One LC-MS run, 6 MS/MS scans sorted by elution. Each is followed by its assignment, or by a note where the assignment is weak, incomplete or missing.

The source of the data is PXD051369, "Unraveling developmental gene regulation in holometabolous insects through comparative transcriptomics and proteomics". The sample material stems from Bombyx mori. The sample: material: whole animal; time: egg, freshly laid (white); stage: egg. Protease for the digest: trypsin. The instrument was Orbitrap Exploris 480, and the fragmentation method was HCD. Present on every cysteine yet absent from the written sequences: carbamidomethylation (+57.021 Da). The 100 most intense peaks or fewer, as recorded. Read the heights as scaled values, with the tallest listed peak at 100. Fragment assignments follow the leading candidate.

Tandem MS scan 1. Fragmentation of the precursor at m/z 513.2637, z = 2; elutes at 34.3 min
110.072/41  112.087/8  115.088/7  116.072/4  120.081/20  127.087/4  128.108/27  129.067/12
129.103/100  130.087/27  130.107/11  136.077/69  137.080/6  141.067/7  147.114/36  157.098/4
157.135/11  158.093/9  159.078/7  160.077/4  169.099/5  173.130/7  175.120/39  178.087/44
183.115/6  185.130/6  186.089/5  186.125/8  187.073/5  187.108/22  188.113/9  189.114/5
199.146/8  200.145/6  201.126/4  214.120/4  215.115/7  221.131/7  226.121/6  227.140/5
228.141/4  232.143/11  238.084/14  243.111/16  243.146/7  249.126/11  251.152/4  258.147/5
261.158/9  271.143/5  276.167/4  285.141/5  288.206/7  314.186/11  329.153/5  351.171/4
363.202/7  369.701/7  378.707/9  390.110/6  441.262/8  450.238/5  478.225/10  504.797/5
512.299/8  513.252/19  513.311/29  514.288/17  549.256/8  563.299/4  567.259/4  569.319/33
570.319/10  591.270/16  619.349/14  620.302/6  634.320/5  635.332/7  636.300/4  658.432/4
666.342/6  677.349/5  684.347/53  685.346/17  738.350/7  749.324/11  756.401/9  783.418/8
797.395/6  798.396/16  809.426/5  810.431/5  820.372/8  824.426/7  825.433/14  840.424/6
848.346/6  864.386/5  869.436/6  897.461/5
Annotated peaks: Imm-H (110.072) | Imm-R-NH3 (112.087) | b2 (129.067) | a3 (158.093) | y1 (175.120) | b3 (186.089) | internal GGV (214.120) | a4 (215.115) | b4 (243.111) | internal GGGV (271.143) | y3 (441.262) | b8-H2O (567.259) | y5 (569.319) | y5 isotope (570.319) | y6-H2O (666.342) | y6 (684.347) | y6 isotope (685.346) | y7 (783.418) | y9 (897.461)
Sequence: AGGGVDGAIH(ox)R
How sure: 75%
Could also be: something unlisted (25%)

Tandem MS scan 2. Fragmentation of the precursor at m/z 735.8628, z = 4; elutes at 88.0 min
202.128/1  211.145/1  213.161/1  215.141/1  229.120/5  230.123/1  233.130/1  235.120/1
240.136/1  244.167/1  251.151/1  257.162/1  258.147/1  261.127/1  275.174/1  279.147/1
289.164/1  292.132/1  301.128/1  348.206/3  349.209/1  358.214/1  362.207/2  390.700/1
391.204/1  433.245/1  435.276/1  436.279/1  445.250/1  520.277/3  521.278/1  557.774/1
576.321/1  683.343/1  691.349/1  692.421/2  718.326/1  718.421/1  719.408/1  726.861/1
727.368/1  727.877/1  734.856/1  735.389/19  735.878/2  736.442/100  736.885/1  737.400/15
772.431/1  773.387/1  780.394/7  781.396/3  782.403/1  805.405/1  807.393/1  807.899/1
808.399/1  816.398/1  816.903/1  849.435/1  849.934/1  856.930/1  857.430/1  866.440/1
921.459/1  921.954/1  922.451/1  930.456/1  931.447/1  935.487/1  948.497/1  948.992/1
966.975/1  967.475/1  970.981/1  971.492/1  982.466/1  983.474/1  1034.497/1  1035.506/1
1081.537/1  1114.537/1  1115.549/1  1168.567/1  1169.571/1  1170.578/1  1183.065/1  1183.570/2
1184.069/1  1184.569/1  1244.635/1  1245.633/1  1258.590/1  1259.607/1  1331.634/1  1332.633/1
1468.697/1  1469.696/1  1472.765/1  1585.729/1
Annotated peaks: b2 (229.120) | b2 isotope (230.123) | y2-H2O (257.162) | y2-NH3 (258.147) | y2 (275.174) | internal PLH (348.206) | internal PLH isotope (349.209) | y3 (362.207) | y7++ (390.700) | y7++ isotope (391.204) | y4 (433.245) | y5 (520.277) | y5 isotope (521.278) | b5 (576.321) | y6 (683.343) | y7 (780.394) | y7 isotope (781.396) | y7 2nd isotope (782.403) | b14++ (805.405) | b16-H2O++ (921.459) | b16-H2O++ isotope (921.954) | b16-H2O++ 2nd isotope (922.451) | b16++ (930.456) | b17-H2O++ (970.981) | y8 (982.466) | y8 isotope (983.474) | y9 (1081.537) | y10 (1168.567) | y10 isotope (1169.571) | y10 2nd isotope (1170.578) | y20++ (1183.065) | y20++ isotope (1183.570) | y20++ 2nd isotope (1184.069) | y20++ 3rd isotope (1184.569) | y11 (1331.634) | y11 isotope (1332.633) | y12 (1468.697) | y12 isotope (1469.696) | b13 (1472.765)
Sequence: VEPLHPDQDQTLVHYSVW(ox)PYSASQK
How sure: 90%
Theoretical neutral mass: 2939.4090 Da; Precursor mass error: +4.5 ppm; Matched intensity: 22%; Backbone bonds with an ion: 13 of 24

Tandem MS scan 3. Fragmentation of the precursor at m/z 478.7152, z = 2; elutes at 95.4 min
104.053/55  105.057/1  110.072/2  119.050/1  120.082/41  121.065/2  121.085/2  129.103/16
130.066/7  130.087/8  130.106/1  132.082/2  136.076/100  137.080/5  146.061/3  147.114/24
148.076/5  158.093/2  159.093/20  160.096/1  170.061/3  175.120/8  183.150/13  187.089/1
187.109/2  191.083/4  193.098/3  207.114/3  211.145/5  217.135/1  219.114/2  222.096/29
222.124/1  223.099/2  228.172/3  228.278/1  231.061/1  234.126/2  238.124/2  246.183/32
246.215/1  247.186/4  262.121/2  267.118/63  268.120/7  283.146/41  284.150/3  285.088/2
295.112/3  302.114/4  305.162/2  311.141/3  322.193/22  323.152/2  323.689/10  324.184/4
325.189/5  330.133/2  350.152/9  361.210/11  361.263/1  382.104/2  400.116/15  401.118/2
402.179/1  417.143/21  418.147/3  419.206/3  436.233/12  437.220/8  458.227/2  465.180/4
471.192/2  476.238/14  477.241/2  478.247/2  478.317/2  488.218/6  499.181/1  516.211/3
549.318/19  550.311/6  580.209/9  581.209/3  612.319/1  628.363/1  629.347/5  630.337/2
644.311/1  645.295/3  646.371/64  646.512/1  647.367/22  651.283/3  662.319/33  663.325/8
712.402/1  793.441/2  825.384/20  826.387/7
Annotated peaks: Imm-M (104.053) | Imm-M isotope (105.057) | y1-H2O (129.103) | y1-NH3 (130.087) | y1-H2O isotope (130.106) | Imm-Y (136.076) | Imm-Y isotope (137.080) | y1 (147.114) | Imm-W (159.093) | Imm-W isotope (160.096) | y2-H2O (228.172) | internal DD (231.061) | y2 (246.183) | y2 isotope (247.186) | a2 (267.118) | a2 isotope (268.120) | b2 (295.112) | internal WD (302.114) | y5-NH3++ (323.152) | internal DDV (330.133) | internal YW (350.152) | y3 (361.210) | internal WDD (417.143) | internal WDD isotope (418.147) | y4-H2O (458.227) | internal YWD (465.180) | y4 (476.238) | y4 isotope (477.241) | internal WDDV (516.211) | internal YWDD (580.209) | internal YWDD isotope (581.209) | y5-H2O (644.311) | y5-NH3 (645.295) | y5 (662.319) | y5 isotope (663.325) | y6 (825.384) | y6 isotope (826.387)
Sequence: MYWDDVK
How sure: 99%
Theoretical neutral mass: 955.4110 Da; Precursor mass error: +5.1 ppm; Matched intensity: 54%; Backbone bonds with an ion: 6 of 6

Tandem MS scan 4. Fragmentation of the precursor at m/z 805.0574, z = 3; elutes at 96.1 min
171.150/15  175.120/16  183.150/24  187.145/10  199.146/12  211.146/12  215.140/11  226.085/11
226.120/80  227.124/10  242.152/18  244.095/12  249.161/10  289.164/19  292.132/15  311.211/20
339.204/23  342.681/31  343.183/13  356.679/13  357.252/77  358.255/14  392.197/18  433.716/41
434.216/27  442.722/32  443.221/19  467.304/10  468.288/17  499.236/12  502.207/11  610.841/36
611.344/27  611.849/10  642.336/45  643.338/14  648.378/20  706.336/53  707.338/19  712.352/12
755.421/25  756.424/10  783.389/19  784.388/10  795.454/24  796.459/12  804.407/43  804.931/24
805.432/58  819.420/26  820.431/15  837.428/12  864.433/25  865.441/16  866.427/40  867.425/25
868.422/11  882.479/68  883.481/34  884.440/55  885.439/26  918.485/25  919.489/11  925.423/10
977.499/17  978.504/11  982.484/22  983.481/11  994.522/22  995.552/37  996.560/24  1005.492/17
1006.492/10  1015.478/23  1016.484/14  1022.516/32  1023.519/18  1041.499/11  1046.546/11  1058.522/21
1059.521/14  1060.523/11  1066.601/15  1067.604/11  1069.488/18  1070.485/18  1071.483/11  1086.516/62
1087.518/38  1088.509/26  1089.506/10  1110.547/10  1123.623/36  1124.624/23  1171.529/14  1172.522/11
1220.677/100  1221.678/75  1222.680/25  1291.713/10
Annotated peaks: y1 (175.120) | b2-H2O (226.085) | b2 (244.095) | y3 (289.164) | y7-CH4SO (642.336) | y7-CH4SO isotope (643.338) | y7 (706.336) | y7 isotope (707.338) | y8-CH4SO (755.421) | y8-CH4SO isotope (756.424) | precursor-CH4SO+++ (783.389) | y8 (819.420) | y8 isotope (820.431) | y9-CH4SO (918.485) | y9-CH4SO isotope (919.489) | b8 (925.423) | y9 (982.484) | y9 isotope (983.481) | y10-CH4SO (1046.546) | y10 (1110.547) | b10-H2O (1171.529) | b10-H2O isotope (1172.522)
Sequence: ENNPYGHLYTLQYLGNM(ox)VGGR isolated at M+1
How sure: 90%
Theoretical neutral mass: 2411.1328 Da; Matched intensity: 17%; Backbone bonds with an ion: 8 of 20

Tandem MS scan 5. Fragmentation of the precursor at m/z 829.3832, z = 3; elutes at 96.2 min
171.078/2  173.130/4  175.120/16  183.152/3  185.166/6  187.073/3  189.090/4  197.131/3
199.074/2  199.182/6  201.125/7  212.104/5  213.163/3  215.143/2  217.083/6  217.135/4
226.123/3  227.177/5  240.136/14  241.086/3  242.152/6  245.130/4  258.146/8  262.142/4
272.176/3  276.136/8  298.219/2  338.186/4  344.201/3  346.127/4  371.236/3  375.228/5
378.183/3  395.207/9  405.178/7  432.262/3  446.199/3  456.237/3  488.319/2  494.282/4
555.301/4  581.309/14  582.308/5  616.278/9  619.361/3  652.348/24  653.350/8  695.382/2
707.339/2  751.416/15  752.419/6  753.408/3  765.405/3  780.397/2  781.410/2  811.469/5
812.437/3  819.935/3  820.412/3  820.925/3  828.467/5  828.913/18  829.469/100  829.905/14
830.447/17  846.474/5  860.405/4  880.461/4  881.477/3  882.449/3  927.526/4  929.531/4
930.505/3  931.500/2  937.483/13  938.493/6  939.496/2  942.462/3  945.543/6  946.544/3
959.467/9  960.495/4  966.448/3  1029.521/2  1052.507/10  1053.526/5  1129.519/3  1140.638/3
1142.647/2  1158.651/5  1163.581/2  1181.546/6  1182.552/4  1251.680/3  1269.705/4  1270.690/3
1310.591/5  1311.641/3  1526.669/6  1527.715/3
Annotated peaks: y1 (175.120) | internal VAS-H2O (240.136) | internal VAS (258.146) | b2 (276.136) | y2 (338.186) | internal PFV (344.201) | internal SEQ(deam) (346.127) | y3-NH3 (378.183) | y3 (395.207) | b3 (405.178) | y4 (494.282) | internal PNPFV (555.301) | y5 (581.309) | y5 isotope (582.308) | b5 (616.278) | y6 (652.348) | y6 isotope (653.350) | y7 (751.416) | y7 isotope (752.419) | b7 (860.405) | y8 (880.461) | y9 (937.483) | y9 isotope (938.493) | y9 2nd isotope (939.496) | b8 (959.467) | y10 (1052.507) | y11 (1181.546) | y11 isotope (1182.552) | y12 (1310.591) | y14 (1526.669)
Sequence: FQEPNPFVSEQ(deam)EDGEVASVGYR isolated at M+1
How sure: 90%
Theoretical neutral mass: 2484.1081 Da; Matched intensity: 38%; Backbone bonds with an ion: 17 of 21

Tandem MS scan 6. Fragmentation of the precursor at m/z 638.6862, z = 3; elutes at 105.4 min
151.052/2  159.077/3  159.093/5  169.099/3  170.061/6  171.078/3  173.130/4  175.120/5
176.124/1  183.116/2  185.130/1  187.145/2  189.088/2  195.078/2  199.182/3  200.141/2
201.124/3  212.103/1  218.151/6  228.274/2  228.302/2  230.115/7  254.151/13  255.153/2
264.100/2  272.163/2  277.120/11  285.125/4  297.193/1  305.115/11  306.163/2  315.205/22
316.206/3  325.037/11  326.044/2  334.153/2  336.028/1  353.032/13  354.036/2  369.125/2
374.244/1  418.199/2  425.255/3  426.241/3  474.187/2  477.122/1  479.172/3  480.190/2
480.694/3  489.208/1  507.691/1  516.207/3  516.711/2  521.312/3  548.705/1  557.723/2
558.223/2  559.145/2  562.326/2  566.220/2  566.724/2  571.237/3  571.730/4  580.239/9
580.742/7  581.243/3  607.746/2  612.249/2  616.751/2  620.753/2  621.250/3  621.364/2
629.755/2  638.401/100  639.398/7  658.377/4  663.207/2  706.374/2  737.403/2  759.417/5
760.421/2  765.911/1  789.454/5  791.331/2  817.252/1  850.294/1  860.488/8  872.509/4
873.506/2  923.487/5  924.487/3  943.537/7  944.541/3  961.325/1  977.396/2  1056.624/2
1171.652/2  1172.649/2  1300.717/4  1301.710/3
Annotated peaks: b2 (159.077) | b3-H2O (254.151) | b3-H2O isotope (255.153) | b3 (272.163) | y3 (374.244) | y4 (521.312) | y5 (658.377) | y12-NH3++ (706.374) | y6 (759.417) | y6 isotope (760.421) | y7 (872.509) | y7 isotope (873.506) | y8 (943.537) | y8 isotope (944.541) | y9 (1056.624) | y10 (1171.652) | y10 isotope (1172.649)
Sequence: ASLLTQEDIALTHFNLK
How sure: 99%
Theoretical neutral mass: 1913.0258 Da; Precursor mass error: +5.7 ppm; Matched intensity: 14%; Backbone bonds with an ion: 10 of 16